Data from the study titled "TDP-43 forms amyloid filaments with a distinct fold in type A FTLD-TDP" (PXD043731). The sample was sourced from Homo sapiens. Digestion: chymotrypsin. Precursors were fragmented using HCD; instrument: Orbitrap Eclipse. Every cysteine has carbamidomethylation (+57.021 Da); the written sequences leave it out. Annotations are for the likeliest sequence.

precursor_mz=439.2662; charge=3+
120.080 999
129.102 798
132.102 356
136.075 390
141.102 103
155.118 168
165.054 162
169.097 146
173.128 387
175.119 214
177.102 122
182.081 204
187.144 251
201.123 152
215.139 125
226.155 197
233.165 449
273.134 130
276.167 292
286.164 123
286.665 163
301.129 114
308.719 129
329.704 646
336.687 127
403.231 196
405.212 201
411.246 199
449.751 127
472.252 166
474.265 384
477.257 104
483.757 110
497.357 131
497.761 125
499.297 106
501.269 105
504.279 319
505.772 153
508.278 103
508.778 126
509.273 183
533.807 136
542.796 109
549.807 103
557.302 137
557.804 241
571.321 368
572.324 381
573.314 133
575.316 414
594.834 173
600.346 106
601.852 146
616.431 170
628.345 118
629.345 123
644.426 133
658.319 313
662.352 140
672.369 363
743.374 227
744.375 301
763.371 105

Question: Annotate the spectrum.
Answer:
  175.119 y1 +R
  276.167 y2 +T
  405.212 y3 +E
  504.279 y4 +V
  575.316 y5 +A
  672.369 y6 +P
  336.687 y6^2
  474.265 y8^2 +KF
  601.852 y10^2 +VR
  497.357 b4
  644.426 b5 +F
  557.302 y5-18
  616.431 a5
  120.080 imm F

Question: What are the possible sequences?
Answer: IVRKFPAVETR
Match probability: 0.99

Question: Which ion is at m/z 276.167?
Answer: For m/z 276.167, the assignment is y2: the last 2 residues (TR), charge 1+.

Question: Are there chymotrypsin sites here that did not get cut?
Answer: No missed cleavages.